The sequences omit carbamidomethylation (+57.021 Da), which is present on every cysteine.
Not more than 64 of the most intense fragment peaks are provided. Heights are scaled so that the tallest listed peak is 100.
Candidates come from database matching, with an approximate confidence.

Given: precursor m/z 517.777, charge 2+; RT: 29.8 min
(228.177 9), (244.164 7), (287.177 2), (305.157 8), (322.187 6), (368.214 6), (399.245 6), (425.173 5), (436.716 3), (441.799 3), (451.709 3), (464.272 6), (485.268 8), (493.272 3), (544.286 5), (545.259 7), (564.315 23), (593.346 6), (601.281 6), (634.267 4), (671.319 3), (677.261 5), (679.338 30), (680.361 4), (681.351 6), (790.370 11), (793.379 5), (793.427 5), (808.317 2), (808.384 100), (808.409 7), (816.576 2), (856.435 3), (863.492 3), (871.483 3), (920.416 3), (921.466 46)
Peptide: LLEDEIFR (confidence 99%)
Mods: none; Molecular formula: C47H75N11O15; Monoisotopic mass: 1033.5444 Da; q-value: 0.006; Precursor neutral mass: 1033.539 Da; Order not shown by the fragments: E5-I6, F7-R8
Labelled peaks: {"y2-NH3": 305.157, "y2": 322.187, "y4": 564.315, "y5": 679.338, "y6-H2O": 790.370, "y6": 808.384, "y7": 921.466}

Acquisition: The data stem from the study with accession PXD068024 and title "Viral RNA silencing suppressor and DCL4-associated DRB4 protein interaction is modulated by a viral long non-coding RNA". Species sampled: Nicotiana benthamiana. Sample details: material: leaf; treatment: TurboID-EYFP-p14 (bait); extract: streptavidin enrichment of biotinylated proteins; dose: 200 µM biotin; time: 40 h post-infiltration plus 6 h biotin; method: timsTOF Pro 2, DDA. Proteins were subjected to digestion with trypsin.